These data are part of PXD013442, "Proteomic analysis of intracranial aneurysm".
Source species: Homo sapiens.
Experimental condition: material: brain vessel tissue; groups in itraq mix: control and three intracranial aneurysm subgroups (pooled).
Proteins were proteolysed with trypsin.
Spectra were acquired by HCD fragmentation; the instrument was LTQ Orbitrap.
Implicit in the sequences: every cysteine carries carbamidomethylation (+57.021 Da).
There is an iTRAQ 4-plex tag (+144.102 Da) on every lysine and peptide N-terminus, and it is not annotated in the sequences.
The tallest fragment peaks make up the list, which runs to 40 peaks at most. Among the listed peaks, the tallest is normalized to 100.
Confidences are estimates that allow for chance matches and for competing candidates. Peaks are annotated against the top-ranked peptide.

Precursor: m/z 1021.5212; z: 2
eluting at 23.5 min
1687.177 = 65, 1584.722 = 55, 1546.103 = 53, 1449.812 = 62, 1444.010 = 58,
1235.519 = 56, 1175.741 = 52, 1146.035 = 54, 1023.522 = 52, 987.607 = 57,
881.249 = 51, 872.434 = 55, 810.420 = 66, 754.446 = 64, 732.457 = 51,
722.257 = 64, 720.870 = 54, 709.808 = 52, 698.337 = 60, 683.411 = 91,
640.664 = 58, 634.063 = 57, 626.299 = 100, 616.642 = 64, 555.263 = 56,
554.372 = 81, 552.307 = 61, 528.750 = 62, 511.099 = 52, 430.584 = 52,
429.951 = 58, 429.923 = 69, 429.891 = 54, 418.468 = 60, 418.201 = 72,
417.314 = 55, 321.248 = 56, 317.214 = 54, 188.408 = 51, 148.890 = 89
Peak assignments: 418.201 y3 +QDR; 555.263 y4 +H; 626.299 y5 +A; 810.420 y7 +LA; 417.314 b1 +K; 554.372 b2 +H; 683.411 b3 +E; 754.446 b4 +A
Candidate: KHEAFESDLAAHQDR 99%
Explained intensity: 24%; Bond coverage: 8 of 14; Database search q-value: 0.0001; Neutral mass: 2041.028 Da